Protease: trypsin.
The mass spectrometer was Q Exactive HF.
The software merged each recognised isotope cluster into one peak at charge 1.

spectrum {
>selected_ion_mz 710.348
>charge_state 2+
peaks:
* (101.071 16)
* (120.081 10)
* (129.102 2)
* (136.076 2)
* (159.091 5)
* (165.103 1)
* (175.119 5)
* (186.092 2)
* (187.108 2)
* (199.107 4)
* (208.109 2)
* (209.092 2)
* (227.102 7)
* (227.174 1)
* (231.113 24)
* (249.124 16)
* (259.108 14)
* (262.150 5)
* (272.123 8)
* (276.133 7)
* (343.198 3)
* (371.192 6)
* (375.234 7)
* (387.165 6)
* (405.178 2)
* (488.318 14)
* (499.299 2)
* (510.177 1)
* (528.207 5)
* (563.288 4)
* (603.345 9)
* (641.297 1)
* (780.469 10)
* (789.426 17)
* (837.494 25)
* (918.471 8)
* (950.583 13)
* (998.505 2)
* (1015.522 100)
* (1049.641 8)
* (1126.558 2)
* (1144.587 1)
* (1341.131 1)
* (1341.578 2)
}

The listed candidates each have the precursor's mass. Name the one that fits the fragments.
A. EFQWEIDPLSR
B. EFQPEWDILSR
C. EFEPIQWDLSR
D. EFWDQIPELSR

B; EFQPEWDILSR. How many b and y ions does each candidate match? 5 for A, 9 for B, 3 for C and 3 for D.

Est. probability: 99%
Fragment matches: 1015.522 (y8) | 789.426 (y6) | 249.124 (a2) | 101.071 (imm. Q) | 259.108 (b2-18) | 488.318 (y4) | 120.081 (imm. F) | 603.345 (y5) | 918.471 (y7) | 227.102 (internal-PE) | 276.133 (internal-FQ) | 375.234 (y3) | 387.165 (b3-18) | 175.119 (y1) | 159.091 (imm. W) | 528.207 (internal-PEWD) | 262.150 (y2) | 563.288 (y9-18^2) | 199.107 (internal-PE-28) | 1126.558 (y9-17) | 405.178 (b3) | 209.092 (internal-PE-18) | 227.174 (internal-IL)